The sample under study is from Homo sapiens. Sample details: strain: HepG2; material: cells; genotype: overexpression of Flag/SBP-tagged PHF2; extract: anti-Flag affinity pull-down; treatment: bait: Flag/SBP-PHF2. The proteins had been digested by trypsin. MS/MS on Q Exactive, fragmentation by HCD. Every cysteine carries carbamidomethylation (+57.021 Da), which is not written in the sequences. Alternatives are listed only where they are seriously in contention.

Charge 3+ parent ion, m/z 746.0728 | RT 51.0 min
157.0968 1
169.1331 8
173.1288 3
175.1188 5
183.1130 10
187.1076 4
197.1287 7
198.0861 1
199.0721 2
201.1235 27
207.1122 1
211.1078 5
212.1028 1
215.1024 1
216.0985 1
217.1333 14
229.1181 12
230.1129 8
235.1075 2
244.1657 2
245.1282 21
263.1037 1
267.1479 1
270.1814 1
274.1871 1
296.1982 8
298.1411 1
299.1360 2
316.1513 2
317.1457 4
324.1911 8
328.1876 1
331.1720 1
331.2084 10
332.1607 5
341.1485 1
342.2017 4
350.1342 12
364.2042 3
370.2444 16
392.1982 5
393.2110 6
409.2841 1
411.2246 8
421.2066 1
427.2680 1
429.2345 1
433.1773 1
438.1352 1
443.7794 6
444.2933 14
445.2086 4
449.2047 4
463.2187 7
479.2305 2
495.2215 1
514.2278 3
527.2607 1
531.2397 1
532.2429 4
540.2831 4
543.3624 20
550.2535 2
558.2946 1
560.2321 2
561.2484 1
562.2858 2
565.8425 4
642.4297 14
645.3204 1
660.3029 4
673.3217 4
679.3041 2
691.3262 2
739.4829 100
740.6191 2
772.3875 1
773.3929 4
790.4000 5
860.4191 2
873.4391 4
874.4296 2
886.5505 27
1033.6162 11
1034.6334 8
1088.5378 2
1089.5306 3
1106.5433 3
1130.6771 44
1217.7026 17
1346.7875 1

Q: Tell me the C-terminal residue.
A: R, that is, arginine.

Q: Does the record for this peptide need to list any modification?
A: No, nothing to report.

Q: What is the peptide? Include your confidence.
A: EVLSFDVTQSPFFPVVLGVR - very strong

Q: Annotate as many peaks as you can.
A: {"internal GV": 157.0968, "internal PV-CO": 169.1331, "y1": 175.1188, "internal DV-CO": 187.1076, "internal PV": 197.1287, "internal QS-H2O": 198.0861, "a2": 201.1235, "internal SF-CO": 207.1122, "b2-H2O": 211.1078, "internal TQ-H2O": 212.1028, "internal DV": 215.1024, "internal QS": 216.0985, "internal PF-CO": 217.1333, "b2": 229.1181, "internal TQ": 230.1129, "internal SF": 235.1075, "internal PF": 245.1282, "internal FD": 263.1037, "internal VLG": 270.1814, "y2": 274.1871, "internal PVV": 296.1982, "internal DVT-H2O": 298.1411, "internal TQS-H2O": 299.1360, "internal DVT": 316.1513, "internal TQS": 317.1457, "b3-H2O": 324.1911, "y3": 331.2084, "internal SPF": 332.1607, "b3": 342.2017, "internal SFD": 350.1342, "y7^2+": 370.2444, "internal PFF": 392.1982, "internal PVVL": 409.2841, "b4-H2O": 411.2246, "y4-NH3": 427.2680, "b4": 429.2345, "y8^2+": 443.7794, "y4": 444.2933, "internal SFDV": 449.2047, "internal LSFD": 463.2187, "internal SPFF": 479.2305, "y5": 543.3624, "b5-H2O": 558.2946, "y10^2+": 565.8425, "y6": 642.4297, "b6-H2O": 673.3217, "b6": 691.3262, "y7": 739.4829, "b7-H2O": 772.3875, "b7": 790.4000, "b8-H2O": 873.4391, "y8": 886.5505, "y9": 1033.6162, "b10": 1106.5433, "y10": 1130.6771, "y11": 1217.7026}